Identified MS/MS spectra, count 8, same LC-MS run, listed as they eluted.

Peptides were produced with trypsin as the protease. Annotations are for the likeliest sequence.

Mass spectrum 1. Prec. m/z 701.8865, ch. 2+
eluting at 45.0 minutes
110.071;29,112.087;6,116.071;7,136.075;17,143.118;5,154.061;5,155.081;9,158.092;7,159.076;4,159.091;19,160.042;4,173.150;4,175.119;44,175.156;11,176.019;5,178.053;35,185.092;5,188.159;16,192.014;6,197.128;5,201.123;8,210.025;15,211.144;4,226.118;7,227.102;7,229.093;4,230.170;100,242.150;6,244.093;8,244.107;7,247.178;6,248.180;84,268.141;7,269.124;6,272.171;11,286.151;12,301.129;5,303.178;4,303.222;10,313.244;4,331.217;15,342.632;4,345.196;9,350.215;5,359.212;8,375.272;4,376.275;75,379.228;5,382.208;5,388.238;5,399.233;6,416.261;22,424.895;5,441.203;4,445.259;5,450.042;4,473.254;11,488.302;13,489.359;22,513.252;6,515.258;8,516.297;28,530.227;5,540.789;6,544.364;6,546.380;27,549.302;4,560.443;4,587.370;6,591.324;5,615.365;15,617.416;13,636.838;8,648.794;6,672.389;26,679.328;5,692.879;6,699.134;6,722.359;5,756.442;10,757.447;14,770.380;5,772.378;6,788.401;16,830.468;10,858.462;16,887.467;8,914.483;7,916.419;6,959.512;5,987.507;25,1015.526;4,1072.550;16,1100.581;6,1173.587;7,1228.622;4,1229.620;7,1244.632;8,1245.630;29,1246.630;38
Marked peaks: 112.09: imm. R-NH3 | 158.09: y1-NH3 | 159.09: imm. W | 175.12: y1 | 230.17: whole tag | 286.15: y2-NH3 | 303.18: y2 | 303.22: a1 | 331.22: b1 | 388.24: b2 | 399.23: y3-NH3 | 416.26: y3 | 488.30: a3 | 516.30: b3 | 587.37: a4 | 615.37: b4 | 672.39: b5 | 692.88: prec-H2O 2+ | 788.40: y6 | 830.47: a6 | 858.46: b6 | 887.47: y7 | 959.51: a7 | 987.51: b7 | 1015.53: y8 | 1072.55: y9 | 1100.58: b8
Shortlist: {"(tmt)-TGQVGWELQR": "99%"}

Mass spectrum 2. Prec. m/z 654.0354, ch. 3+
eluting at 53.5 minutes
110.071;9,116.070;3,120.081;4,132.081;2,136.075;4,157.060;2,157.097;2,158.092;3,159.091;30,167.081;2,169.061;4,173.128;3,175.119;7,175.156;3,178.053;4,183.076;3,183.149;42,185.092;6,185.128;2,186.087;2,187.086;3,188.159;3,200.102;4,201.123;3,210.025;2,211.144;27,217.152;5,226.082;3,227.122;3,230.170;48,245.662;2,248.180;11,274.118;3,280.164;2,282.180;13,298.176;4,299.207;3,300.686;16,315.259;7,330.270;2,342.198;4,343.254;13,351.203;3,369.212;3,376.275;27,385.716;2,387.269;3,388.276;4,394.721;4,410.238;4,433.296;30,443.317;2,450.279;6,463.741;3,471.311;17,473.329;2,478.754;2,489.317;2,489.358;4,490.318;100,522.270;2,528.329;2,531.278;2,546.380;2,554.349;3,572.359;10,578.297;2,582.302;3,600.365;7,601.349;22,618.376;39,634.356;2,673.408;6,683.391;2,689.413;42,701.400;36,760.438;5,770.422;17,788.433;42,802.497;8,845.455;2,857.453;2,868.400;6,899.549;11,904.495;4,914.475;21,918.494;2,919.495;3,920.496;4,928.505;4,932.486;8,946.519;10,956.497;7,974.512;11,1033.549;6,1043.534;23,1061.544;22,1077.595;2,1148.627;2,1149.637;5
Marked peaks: 157.10: int. SP-CO | 158.09: int. QG-CO | 159.09: imm. W | 167.08: int. SP-H2O | 183.15: int. PL-CO | 185.09: int. SP | 185.13: int. LA | 186.09: int. QG | 200.10: int. AQ | 211.14: int. PL | 217.15: y2 2+ | 230.17: whole tag | 245.66: y3 2+ | 274.12: int. SW | 280.16: int. SPL-H2O | 282.18: int. PLA | 298.18: int. SPL | 315.26: a1 | 343.25: b1 | 369.21: int. SPLA | 376.28: y1 | 410.24: int. PLAQ | 433.30: y2 | 443.32: a2 | 450.28: y7 2+ | 471.31: b2 | 490.32: y3 | 554.35: b3-H2O | 572.36: b3 | 600.37: y4-H2O | 601.35: y4-NH3 | 618.38: y4 | 673.41: a4 | 683.39: b4-H2O | 689.41: y5 | 701.40: b4 | 760.44: a5 | 770.42: b5-H2O | 788.43: b5 | 802.50: y6 | 899.55: y7 | 946.52: a6 | 956.50: b6-H2O | 974.51: b6 | 1033.55: a7 | 1043.53: b7-H2O | 1061.54: b7
Shortlist: {"(tmt)-IQTESWSPLAQGGK(tmt)": "99%"}

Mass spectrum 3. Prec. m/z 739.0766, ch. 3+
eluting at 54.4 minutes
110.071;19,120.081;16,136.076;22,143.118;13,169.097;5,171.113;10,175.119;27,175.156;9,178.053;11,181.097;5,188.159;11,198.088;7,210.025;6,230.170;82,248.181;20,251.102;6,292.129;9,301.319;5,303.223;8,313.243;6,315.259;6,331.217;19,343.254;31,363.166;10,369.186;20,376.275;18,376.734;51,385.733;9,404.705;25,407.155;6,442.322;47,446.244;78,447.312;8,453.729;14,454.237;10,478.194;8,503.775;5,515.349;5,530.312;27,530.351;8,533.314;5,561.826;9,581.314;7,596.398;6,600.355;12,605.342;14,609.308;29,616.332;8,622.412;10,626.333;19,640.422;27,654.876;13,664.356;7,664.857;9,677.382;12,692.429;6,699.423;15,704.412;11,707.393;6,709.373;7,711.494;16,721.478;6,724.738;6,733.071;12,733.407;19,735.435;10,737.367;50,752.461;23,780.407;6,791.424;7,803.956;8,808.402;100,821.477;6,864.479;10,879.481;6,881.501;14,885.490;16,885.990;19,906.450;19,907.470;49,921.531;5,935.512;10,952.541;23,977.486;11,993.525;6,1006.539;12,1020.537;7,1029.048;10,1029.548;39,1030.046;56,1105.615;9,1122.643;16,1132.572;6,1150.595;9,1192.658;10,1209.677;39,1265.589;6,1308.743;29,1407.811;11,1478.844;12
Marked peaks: 136.08: imm. Y | 143.12: int. AV-CO | 171.11: int. AV | 175.12: y1 | 230.17: whole tag | 292.13: int. YQ | 303.22: a1 | 331.22: b1 | 363.17: int. YQA | 376.73: y4 2+ | 407.16: int. DYQ | 446.24: b2 | 478.19: int. DYQA | 515.35: y2-NH3 | 533.31: y7 2+ | 561.83: y8 2+ | 581.31: a3 | 605.34: y9 2+ | 609.31: b3 | 654.88: y10 2+ | 704.41: y11 2+ | 707.39: int. EGYK(tmt) | 709.37: a4 | 733.07: prec-H2O 3+ | 733.41: prec-H2O 3+ M+1 | 735.44: y4-NH3 | 737.37: b4 | 752.46: y4 | 780.41: a5 | 803.96: y13 2+ | 808.40: b5 | 864.48: y5-NH3 | 879.48: a6 | 881.50: y5 | 885.49: y14 2+ | 885.99: y14 2+ M+1 | 907.47: b6 | 935.51: y6-NH3 | 952.54: y6 | 1006.54: b7 | 1105.62: y8-NH3 | 1122.64: y8 | 1132.57: b9-H2O | 1150.60: b9 | 1192.66: y9-NH3 | 1209.68: y9 | 1308.74: y10 | 1407.81: y11 | 1478.84: y12
Shortlist: {"(tmt)-TDYQAVVSGIAEGYK(tmt)R": "99%"}

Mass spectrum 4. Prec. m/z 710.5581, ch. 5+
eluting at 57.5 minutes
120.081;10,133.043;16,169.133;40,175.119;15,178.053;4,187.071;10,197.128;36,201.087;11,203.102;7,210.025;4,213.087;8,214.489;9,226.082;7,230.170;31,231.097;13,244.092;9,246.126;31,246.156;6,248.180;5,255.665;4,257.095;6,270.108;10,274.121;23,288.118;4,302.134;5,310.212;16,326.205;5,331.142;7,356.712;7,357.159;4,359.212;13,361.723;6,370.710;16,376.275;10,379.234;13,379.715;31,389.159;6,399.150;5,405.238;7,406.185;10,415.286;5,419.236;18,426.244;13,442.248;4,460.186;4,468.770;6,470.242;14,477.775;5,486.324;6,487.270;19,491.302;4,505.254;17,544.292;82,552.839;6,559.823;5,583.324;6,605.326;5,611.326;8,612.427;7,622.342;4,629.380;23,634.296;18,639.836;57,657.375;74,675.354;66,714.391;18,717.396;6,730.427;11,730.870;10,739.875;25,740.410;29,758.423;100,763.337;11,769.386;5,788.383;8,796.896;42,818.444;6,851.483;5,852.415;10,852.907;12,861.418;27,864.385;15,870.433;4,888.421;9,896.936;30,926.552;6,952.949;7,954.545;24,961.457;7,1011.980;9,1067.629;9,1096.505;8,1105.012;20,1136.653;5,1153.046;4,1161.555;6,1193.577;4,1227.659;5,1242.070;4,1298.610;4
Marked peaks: 133.04: imm. C(cam) | 169.13: int. PV-CO | 175.12: y1 | 187.07: int. GE | 197.13: int. PV | 201.09: int. EA | 203.10: int. ET-CO | 213.09: int. ET-H2O | 226.08: int. EN-H2O | 230.17: whole tag | 231.10: int. ET | 244.09: int. EN | 246.13: int. LC(cam)-CO | 246.16: y2 | 270.11: int. GET-H2O | 274.12: int. LC(cam) | 288.12: int. GET | 302.13: int. TEA | 310.21: int. PVL | 331.14: int. C(cam)IG | 359.21: b1 | 389.16: y3-NH3 | 406.19: y3 | 415.29: int. GK(tmt) | 460.19: int. C(cam)IGE | 470.24: b2-NH3 | 486.32: int. AGK(tmt) | 487.27: b2 | 505.25: y4 | 544.29: b3 | 583.32: int. PVLC(cam)I | 611.33: y8 2+ | 629.38: a4 | 634.30: y5 | 639.84: y9 2+ | 657.38: b4 | 675.35: y10 2+ | 717.40: int. K(tmt)TEE | 730.43: a5 | 730.87: y11-H2O 2+ | 739.88: y11 2+ | 740.41: b5-H2O | 758.42: b5 | 763.34: y6 | 788.38: y12-NH3 2+ | 796.90: y12 2+ | 852.42: y13-H2O 2+ | 852.91: y13-NH3 2+ | 861.42: y13 2+ | 864.39: y7 | 888.42: y14-NH3 2+ | 896.94: y14 2+ | 926.55: a7 | 952.95: y15-NH3 2+ | 954.55: b7 | 961.46: y15 2+ | 1011.98: y16 2+ | 1067.63: b8 | 1096.51: y18-NH3 2+ | 1105.01: y18 2+ | 1153.05: y19-NH3 2+ | 1161.56: y19 2+ | 1227.66: b9
Shortlist: {"(tmt)-EQGLTPVLC(cam)IGETEAENEAGK(tmt)TEEVC(cam)AR": "99%"}

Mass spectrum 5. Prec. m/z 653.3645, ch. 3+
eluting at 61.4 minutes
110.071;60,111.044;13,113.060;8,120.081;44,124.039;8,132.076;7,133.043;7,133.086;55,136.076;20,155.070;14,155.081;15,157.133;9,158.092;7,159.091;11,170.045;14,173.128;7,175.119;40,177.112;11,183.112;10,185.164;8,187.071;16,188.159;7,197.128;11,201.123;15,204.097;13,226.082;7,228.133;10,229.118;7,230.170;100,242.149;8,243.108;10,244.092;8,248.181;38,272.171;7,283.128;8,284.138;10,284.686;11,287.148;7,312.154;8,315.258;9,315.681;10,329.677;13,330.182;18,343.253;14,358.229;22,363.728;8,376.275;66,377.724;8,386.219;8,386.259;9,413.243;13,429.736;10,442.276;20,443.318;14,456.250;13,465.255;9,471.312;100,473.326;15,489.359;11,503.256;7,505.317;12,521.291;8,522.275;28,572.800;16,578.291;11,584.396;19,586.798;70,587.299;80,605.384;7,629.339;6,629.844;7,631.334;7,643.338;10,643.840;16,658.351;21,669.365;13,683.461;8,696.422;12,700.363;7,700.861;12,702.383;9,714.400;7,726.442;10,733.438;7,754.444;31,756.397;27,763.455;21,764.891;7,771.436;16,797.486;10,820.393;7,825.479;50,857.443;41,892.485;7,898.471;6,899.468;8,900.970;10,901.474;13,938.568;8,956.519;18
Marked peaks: 158.09: y1-NH3 | 159.09: imm. W | 175.12: y1 | 230.17: whole tag | 358.23: b2 | 442.28: y4 | 443.32: a3 | 471.31: b3 | 669.37: y7-CH4SO | 754.44: b5 | 756.40: y8-CH4SO | 797.49: a6 | 820.39: y8 | 825.48: b6 | 857.44: y9-CH4SO | 938.57: b7 | 956.52: y10-CH4SO
Shortlist: {"(tmt)-AGIPWAIVTSGSM(ox)PVAR": "99%"}

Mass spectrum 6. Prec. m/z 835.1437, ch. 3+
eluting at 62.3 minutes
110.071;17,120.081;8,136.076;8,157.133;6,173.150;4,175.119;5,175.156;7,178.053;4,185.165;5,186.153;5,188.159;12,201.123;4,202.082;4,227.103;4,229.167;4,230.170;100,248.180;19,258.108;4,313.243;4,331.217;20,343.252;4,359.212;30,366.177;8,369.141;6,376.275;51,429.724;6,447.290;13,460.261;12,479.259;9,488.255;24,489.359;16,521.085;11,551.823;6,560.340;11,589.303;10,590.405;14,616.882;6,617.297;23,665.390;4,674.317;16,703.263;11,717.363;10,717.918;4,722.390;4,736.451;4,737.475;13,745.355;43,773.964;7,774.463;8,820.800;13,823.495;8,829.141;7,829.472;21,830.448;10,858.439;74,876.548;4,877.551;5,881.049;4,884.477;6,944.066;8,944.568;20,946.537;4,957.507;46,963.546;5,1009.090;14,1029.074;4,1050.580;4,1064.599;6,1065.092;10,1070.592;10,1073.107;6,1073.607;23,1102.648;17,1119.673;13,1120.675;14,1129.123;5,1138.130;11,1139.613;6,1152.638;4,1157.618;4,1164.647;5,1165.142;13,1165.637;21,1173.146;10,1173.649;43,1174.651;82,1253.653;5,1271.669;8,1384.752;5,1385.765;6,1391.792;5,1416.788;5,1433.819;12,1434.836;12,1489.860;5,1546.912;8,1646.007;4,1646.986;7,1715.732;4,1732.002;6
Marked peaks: 120.08: imm. F | 201.12: int. IS | 202.08: int. SN | 227.10: int. PE | 230.17: whole tag | 258.11: int. EGA | 331.22: a1 | 359.21: b1 | 376.28: y1 | 447.29: y5 2+ | 460.26: a2 | 488.26: b2 | 489.36: y2 | 551.82: y7-NH3 2+ | 560.34: y7 2+ | 589.30: a3 | 590.41: y3 | 616.88: y8 2+ | 617.30: b3 | 665.39: y9-NH3 2+ | 674.32: b4 | 717.36: a5 | 737.48: y4 | 745.36: b5 | 773.96: y11 2+ | 774.46: y11 2+ M+1 | 823.50: y12 2+ | 829.14: prec-H2O 3+ | 829.47: prec-NH3 3+ | 830.45: a6 | 858.44: b6 | 876.55: y5-NH3 | 944.07: y15 2+ | 957.51: b7 | 1070.59: b8 | 1073.11: y17 2+ | 1102.65: y7-NH3 | 1119.67: y7 | 1120.68: y7 M+1 | 1139.61: b9-H2O | 1157.62: b9 | 1253.65: b10-H2O | 1271.67: b10 | 1384.75: b11 | 1385.77: b11 M+1 | 1433.82: y10 | 1546.91: y11
Shortlist: {"(tmt)-EEEGALVISNLPERFTLK(tmt)": "99%"}

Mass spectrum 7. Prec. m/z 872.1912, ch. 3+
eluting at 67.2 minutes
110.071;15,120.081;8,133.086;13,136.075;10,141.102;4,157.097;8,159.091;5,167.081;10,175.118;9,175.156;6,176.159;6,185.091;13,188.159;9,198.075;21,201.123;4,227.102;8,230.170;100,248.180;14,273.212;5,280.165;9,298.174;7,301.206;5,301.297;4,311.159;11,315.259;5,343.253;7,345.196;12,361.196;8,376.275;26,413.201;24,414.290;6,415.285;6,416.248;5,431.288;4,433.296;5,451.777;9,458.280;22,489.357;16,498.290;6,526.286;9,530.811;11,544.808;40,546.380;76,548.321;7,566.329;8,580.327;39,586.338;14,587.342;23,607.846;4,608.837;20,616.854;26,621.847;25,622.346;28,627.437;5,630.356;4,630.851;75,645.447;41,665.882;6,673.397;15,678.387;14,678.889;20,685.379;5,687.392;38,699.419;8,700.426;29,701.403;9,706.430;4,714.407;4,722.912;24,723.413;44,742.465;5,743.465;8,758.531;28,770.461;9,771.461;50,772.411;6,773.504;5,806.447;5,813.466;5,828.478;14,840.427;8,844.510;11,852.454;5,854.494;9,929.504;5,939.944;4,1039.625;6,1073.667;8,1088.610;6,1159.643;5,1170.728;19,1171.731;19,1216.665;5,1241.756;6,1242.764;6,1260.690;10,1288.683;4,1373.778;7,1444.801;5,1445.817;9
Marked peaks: 157.10: int. VG | 159.09: imm. W | 167.08: int. PS-H2O | 185.09: int. PS | 201.12: int. SL | 230.17: whole tag | 280.17: int. PSL-H2O | 298.17: int. PSL | 413.20: int. PSLD | 415.29: int. GK(tmt) | 416.25: b1 | 451.78: b3 2+ | 489.36: y2 | 526.29: int. PSLDL | 544.81: b5 2+ | 546.38: y3 | 580.33: b6 2+ | 621.85: b7-H2O 2+ | 622.35: b7-H2O 2+ M+1 | 627.44: y4-H2O | 630.85: b7 2+ | 645.45: y4 | 678.39: b8-H2O 2+ | 678.89: b8-H2O 2+ M+1 | 687.39: b8 2+ | 722.91: b9 2+ | 758.53: y5 | 773.50: b2 | 806.45: b11-NH3 2+ | 1073.67: y8 | 1088.61: b5 | 1159.64: b6 | 1170.73: y9 | 1171.73: y9 M+1 | 1241.76: y10 | 1242.76: y10 M+1 | 1260.69: b7 | 1373.78: b8
Shortlist: {"(tmt)-WK(tmt)EGEATLAPSLDLVGK(tmt)I": "90%"}

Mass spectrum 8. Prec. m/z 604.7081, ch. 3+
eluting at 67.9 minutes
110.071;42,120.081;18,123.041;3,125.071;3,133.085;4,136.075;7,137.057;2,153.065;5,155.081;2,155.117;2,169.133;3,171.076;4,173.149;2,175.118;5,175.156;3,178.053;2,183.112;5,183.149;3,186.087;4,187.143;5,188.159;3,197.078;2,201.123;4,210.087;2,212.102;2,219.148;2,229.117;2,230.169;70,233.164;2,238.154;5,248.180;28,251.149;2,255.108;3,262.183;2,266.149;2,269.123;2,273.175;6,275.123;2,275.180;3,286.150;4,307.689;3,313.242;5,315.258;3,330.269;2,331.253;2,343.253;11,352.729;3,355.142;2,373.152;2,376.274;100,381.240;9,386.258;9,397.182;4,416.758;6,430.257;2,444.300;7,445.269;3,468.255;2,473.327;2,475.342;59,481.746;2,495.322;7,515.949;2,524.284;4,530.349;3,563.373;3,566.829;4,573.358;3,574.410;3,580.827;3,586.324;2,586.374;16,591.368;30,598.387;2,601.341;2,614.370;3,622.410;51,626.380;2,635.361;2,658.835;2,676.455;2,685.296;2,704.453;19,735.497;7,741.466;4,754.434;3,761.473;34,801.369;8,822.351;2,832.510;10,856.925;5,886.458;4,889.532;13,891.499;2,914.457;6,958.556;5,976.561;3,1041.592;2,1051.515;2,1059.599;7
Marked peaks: 120.08: imm. F | 186.09: int. GAG | 230.17: whole tag | 315.26: a1 | 343.25: b1 | 376.27: y1 | 444.30: b2 | 475.34: y2 | 563.37: a3 | 573.36: b3-H2O | 591.37: b3 | 622.41: y3 | 676.46: a4 | 704.45: b4 | 735.50: y4 | 761.47: b5 | 832.51: b6 | 889.53: b7 | 958.56: b8-H2O | 976.56: b8 | 1059.60: b9-H2O
Shortlist: {"(tmt)-ITFIGAGSTIFVK(tmt)": "99%"}